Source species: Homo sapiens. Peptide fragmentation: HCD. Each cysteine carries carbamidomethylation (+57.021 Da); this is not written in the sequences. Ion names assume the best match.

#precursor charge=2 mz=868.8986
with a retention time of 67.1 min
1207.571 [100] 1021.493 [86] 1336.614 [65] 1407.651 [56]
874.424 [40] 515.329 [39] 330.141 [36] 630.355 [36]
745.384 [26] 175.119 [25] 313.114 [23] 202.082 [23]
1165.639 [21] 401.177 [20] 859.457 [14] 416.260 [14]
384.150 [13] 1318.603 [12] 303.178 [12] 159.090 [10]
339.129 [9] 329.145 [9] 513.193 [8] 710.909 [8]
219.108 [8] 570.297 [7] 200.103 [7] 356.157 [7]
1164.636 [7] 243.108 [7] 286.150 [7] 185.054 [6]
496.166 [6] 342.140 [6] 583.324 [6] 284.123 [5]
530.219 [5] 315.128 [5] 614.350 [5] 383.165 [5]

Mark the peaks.
y1 +R (175.12) | y2 +Q (303.18) | y3 +I (416.26) | y4 +V (515.33) | y5 +D (630.36) | y6 +D (745.38) | y7 +E (874.42) | y8 +F (1021.49) | y9 +W (1207.57) | y10 +E (1336.61) | y11 +A (1407.65) | b2 +SN (202.08) | b3 +Q (330.14) | b4 +A (401.18) | b5 +E (530.22) | y2-NH3 (286.15) | y10-H2O (1318.60) | b2-NH3 (185.05) | b3-NH3 (313.11) | b4-H2O (383.17) | b4-NH3 (384.15) | b5-NH3 (513.19) | internal-QA (200.10) | internal-NQ (243.11) | internal-QAE (329.15) | Imm-W (159.09)

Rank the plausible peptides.
SNQAEWFEDDVIQR (99%)